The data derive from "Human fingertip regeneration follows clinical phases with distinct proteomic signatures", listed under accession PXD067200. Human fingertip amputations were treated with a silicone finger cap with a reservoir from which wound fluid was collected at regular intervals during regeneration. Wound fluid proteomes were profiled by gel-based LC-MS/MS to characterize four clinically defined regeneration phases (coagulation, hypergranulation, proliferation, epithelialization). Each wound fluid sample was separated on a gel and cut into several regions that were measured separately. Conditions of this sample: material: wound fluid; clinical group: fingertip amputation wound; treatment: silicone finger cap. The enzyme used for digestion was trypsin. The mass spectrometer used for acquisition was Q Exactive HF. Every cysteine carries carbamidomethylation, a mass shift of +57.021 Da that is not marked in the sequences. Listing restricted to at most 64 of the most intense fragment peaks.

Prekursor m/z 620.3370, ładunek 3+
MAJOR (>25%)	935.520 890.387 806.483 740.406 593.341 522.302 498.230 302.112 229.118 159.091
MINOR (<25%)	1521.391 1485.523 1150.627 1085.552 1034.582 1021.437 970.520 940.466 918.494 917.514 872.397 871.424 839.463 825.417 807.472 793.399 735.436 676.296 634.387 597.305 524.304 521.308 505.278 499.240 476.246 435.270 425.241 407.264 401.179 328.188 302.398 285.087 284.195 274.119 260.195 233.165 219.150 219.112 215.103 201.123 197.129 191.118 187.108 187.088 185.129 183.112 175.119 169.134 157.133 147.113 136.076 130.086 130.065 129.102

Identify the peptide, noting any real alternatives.
LDVPVWDVEATLNFLK - 99%

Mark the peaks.
806.483 y7+
935.520 y8+
229.118 b2+
159.091 W immonium
735.436 y6+
634.387 y5+
147.113 y1+
129.102 y1-H2O+
521.308 y4+
825.417 b7+
130.086 y1-NH3+
201.123 a2+
597.305 internal PVWDV
524.304 b5+
260.195 y2+
407.264 y3+
425.241 b4+
401.179 internal VWD
918.494 y8-NH3+
1034.582 y9+
917.514 y8-H2O+
328.188 b3+
Probably co-isolated: FGVEQDVDMVFASFIR/3 at m/z 620.64, with y1+ 175.119, y3+ 435.270, y4+ 522.302, y5+ 593.341, b6+ 676.296, y6+ 740.406, b8+ 890.387, y8+ 970.520